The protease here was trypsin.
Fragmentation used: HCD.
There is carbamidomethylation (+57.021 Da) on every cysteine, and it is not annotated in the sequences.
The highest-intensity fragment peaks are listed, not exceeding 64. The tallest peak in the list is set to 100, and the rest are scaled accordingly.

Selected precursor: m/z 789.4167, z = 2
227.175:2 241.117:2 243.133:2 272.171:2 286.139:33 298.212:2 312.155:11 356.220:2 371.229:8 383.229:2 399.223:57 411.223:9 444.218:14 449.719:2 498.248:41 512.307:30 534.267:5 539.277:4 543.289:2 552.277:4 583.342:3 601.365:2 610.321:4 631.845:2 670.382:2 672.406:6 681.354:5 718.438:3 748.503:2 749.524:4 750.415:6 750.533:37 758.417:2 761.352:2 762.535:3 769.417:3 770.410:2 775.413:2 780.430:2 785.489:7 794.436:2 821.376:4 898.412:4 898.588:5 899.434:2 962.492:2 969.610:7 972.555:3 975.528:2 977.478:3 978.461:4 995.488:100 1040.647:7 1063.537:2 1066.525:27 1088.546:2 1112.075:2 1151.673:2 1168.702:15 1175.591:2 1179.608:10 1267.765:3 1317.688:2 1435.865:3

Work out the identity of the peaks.
internal IL: 227.18
internal EI: 243.13
b2: 286.14
internal ILA: 298.21
internal EIL: 356.22
a3: 371.23
b3: 399.22
y4: 444.22
y9++: 449.72
y10++: 498.25
b4: 512.31
y5: 543.29
internal PPNGSV: 552.28
b5: 583.34
y10-H2O: 977.48
y10-NH3: 978.46
y10: 995.49
y11: 1066.53
y12: 1179.61

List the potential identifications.
(carb)-IEILAPPNGSVPGDR
Posterior probability: 99%

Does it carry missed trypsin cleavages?
Missed cleavages: none.

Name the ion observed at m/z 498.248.
The peak at m/z 498.248 is y10++: the last 10 residues (PPNGSVPGDR), charge 2+.

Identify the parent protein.
Aminoacyl tRNA synthase complex-interacting multifunctional protein 1 (AIMP1, Q12904), residues 236 to 250.